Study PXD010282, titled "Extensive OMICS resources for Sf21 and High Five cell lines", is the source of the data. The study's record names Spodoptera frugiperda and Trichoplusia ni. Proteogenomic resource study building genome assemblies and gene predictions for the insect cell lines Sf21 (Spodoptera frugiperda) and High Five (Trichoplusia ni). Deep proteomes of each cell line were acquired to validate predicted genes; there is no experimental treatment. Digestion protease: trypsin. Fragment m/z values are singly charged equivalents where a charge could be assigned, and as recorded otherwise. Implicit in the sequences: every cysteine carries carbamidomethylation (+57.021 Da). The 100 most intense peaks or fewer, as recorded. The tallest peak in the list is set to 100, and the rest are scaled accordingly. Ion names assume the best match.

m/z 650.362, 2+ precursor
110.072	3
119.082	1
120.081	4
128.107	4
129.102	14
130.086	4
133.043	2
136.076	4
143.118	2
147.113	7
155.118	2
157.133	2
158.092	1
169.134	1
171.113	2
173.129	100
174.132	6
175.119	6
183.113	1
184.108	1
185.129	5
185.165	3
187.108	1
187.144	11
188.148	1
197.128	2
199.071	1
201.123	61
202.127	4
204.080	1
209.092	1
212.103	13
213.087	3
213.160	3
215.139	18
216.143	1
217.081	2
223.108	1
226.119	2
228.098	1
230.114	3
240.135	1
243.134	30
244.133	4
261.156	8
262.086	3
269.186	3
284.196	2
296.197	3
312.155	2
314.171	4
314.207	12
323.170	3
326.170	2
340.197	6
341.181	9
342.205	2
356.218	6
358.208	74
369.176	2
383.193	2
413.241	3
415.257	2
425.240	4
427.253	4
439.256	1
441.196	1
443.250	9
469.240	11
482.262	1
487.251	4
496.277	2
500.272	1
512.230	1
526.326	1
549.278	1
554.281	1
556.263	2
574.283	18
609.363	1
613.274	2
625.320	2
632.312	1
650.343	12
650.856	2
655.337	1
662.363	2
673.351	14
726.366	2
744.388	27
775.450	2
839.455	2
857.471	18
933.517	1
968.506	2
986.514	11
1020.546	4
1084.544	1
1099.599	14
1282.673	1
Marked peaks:
| m/z | ion |
|---|---|
| 147.113 | y1 |
| 261.156 | y2 |
| 358.208 | y3 |
| 487.251 | y4 |
| 574.283 | y5 |
| 673.351 | y6 |
| 744.388 | y7 |
| 857.471 | y8 |
| 986.514 | y9 |
| 1099.599 | y10 |
| 201.123 | b2 |
| 314.207 | b3 |
| 443.250 | b4 |
| 129.102 | y1-H2O |
| 130.086 | y1-NH3 |
| 340.197 | y3-H2O |
| 341.181 | y3-NH3 |
| 469.240 | y4-H2O |
| 655.337 | y6-H2O |
| 839.455 | y8-H2O |
| 968.506 | y9-H2O |
| 183.113 | b2-H2O |
| 296.197 | b3-H2O |
| 425.240 | b4-H2O |
| 609.363 | b6-H2O |
| 173.129 | a2 |
| 415.257 | a4 |
| 143.118 | AV-CO internal |
| 157.133 | IA-CO internal |
| 171.113 | AV internal |
| 184.108 | PN-CO internal |
| 185.129 | IA internal |
| 185.165 | VL-CO internal |
| 187.108 | VS internal |
| 199.071 | SE-H2O internal |
| 212.103 | PN internal |
| 213.160 | VL internal |
| 215.139 | LE-CO internal |
| 217.081 | SE internal |
| 243.134 | LE internal |
| 284.196 | IAV internal |
| 314.171 | EIA internal |
| 356.218 | LEI internal |
| 413.241 | EIAV internal |
| 427.253 | LEIA internal |
| 174.132 | a2 13C |
| 202.127 | b2 13C |
| 216.143 | LE-CO internal 13C |
Shortlist:
* TVLEIAVSEPNK [99%]
PTMs: none | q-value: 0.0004 | Neutral mass: 1298.709 Da | Stretches of unproven order: T1-V2